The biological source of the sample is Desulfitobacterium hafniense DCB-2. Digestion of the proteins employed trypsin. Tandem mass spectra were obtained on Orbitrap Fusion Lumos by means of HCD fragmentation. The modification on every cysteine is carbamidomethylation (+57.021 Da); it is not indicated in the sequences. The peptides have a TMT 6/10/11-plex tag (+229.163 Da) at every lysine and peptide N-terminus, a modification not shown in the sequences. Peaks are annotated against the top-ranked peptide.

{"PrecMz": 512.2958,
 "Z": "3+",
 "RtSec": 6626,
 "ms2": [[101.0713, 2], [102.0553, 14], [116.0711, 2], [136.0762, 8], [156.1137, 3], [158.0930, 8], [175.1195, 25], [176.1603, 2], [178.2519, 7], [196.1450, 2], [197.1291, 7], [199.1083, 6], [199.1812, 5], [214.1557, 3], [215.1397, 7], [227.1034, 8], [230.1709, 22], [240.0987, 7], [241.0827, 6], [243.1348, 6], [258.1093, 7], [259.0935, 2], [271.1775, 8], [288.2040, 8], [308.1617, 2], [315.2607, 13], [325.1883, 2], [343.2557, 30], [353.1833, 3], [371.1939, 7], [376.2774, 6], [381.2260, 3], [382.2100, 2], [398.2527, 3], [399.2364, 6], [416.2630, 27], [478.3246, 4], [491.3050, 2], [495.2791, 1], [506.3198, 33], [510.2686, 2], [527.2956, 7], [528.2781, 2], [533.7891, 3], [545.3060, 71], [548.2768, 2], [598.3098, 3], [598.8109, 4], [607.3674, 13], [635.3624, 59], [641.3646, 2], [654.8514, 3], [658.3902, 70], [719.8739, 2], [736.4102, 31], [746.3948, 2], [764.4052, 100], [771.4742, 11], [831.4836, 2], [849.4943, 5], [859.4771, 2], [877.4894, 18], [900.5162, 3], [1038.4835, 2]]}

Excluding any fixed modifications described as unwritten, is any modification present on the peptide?
Nope.

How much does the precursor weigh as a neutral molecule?
It is 1533.866 Da, since (m/z − 1.00728) × 3 gives that value.

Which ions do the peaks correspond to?
175.1195 y1 +R; 288.2040 y2 +I; 416.2630 y3 +Q; 545.3060 y4 +E; 658.3902 y5 +I; 771.4742 y6 +I; 900.5162 y7 +E; 343.2557 b1 +I; 506.3198 b2 +Y; 635.3624 b3 +E; 764.4052 b4 +E; 877.4894 b5 +I; 158.0930 y1-NH3; 271.1775 y2-NH3; 398.2527 y3-H2O; 399.2364 y3-NH3; 527.2956 y4-H2O; 528.2781 y4-NH3; 641.3646 y5-NH3; 746.3948 b4-H2O; 859.4771 b5-H2O; 315.2607 a1; 478.3246 a2; 607.3674 a3; 736.4102 a4; 849.4943 a5; 215.1397 int(EI-CO); 240.0987 int(EQ-H2O); 241.0827 int(EE-H2O); 243.1348 int(EI); 258.1093 int(EQ); 259.0935 int(EE); 353.1833 int(IEQ-H2O); 371.1939 int(IEQ); 101.0713 imm(Q); 102.0553 imm(E); 136.0762 imm(Y); 230.1709 intact tag

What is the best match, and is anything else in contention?
IYEEIIEQIR
Estimated probability: 0.99
Runners-up: n/a

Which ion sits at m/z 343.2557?
m/z 343.2557: b1, the first residue (I), charge 1+.

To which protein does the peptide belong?
GntR domain protein (Dhaf_3405, B8FPJ1), residues 11 to 20.